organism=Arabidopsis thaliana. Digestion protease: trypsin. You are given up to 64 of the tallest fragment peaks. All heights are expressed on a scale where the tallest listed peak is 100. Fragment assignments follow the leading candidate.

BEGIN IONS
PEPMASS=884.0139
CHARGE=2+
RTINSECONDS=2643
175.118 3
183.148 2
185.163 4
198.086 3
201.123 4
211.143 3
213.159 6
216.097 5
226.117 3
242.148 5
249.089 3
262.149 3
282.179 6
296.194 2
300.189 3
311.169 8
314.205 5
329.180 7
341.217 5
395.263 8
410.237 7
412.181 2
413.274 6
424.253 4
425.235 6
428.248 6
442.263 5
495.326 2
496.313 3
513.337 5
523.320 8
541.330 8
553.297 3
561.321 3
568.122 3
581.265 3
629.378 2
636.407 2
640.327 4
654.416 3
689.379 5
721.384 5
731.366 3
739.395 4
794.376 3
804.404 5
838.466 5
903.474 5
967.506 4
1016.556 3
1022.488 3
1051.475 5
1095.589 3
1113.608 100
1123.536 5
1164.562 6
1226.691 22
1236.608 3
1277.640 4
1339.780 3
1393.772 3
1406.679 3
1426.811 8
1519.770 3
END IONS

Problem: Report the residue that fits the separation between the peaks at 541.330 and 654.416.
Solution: Taking the difference yields 113.086, in agreement with leucine or isoleucine (L/I), residue mass 113.084.

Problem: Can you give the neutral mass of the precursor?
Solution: 1766.013 Da [(m/z − 1.00728) × 2].

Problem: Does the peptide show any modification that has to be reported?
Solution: The answer is no.

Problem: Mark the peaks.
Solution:
  183.148 int IP-CO
  185.163 a2
  198.086 int QS-H2O
  201.123 int SL
  211.143 int IP
  213.159 b2
  216.097 int QS
  242.148 int LQ
  296.194 int SLI-H2O
  311.169 int LQS-H2O
  314.205 int SLI
  329.180 int LQS
  341.217 b3
  410.237 b4-H2O
  425.235 int PIVD
  428.248 b4
  442.263 int LQSL
  513.337 a5
  523.320 b5-H2O
  541.330 b5
  553.297 int PIVDQ
  561.321 y5
  636.407 b6-H2O
  640.327 int PIVDQS
  654.416 b6
  689.379 y6
  804.404 y7
  903.474 y8
  1016.556 y9
  1095.589 y10-H2O
  1113.608 y10
  1226.691 y11
  1339.780 y12
  1426.811 y13

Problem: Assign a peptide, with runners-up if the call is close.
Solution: VLQSLIPIVDQSVVEK (near certain, 99%)

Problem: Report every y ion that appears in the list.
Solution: y5, y6, y7, y8, y9, y10, y11, y12 and y13.